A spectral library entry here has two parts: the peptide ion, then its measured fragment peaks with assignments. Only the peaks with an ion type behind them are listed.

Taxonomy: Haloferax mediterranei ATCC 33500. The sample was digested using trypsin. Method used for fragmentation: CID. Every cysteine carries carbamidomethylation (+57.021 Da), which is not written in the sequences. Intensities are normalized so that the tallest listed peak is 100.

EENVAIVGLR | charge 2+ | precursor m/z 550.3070
-----
x=84.043 y=45 [imm. E-H2O]
x=86.096 y=79 [imm. L/I]
x=102.055 y=15 [a1+]
x=241.084 y=17 [b2-H2O+]
x=345.225 y=23 [y3+]
x=355.124 y=35 [b3-H2O+]
x=444.291 y=77 [y4+]
x=454.194 y=47 [b4-H2O+]
x=472.198 y=16 [b4+]
x=525.229 y=33 [b5-H2O+]
x=557.373 y=43 [y5+]
x=628.414 y=100 [y6+]
x=841.529 y=32 [y8+]
-----
Certainty: 99%

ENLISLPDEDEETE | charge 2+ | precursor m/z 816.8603
-----
x=70.064 y=24 [imm. P]
x=86.096 y=28 [imm. L/I]
x=102.055 y=50 [a1+]
x=148.059 y=40 [y1+]
x=231.096 y=30 [y2-H2O+]
x=244.092 y=34 [b2+]
x=249.109 y=68 [y2+]
x=339.169 y=18 [b3-H2O+]
x=342.127 y=21 [internal PDE]
x=357.175 y=70 [b3+]
x=378.152 y=24 [y3+]
x=457.157 y=31 [internal PDED]
x=470.257 y=45 [b4+]
x=539.275 y=24 [b5-H2O+]
x=540.269 y=24 [b5-NH3+]
x=557.296 y=59 [b5+]
x=642.379 y=17 [a6+]
x=670.376 y=30 [b6+]
x=945.324 y=26 [y8-H2O+]
x=963.335 y=100 [y8+]
x=1163.458 y=20 [y10+]
-----
Certainty: 99%

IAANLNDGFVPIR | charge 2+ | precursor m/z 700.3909
-----
x=86.095 y=62 [imm. L/I]
x=157.132 y=100 [a2+]
x=175.119 y=33 [y1+]
x=185.126 y=43 [b2+]
x=385.259 y=65 [y3+]
x=483.290 y=46 [b5+]
x=484.318 y=58 [y4+]
x=643.856 y=28 [y12++]
x=688.412 y=33 [y6+]
x=803.446 y=44 [y7+]
x=917.477 y=31 [y8+]
x=1015.511 y=48 [b10+]
-----
Certainty: 99%

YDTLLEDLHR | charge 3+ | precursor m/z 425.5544
-----
x=86.095 y=73 [imm. L/I]
x=102.055 y=11 [imm. E]
x=136.074 y=100 [imm. Y]
x=175.120 y=15 [y1+]
x=213.133 y=19 [y3++]
x=251.101 y=25 [a2+]
x=279.098 y=34 [b2+]
x=419.540 y=10 [p-H2O+++]
x=540.289 y=13 [y4+]
x=547.285 y=13 [y9-H2O++]
x=556.280 y=23 [y9++]
x=669.325 y=16 [y5+]
x=782.411 y=25 [y6+]
-----
Certainty: 99%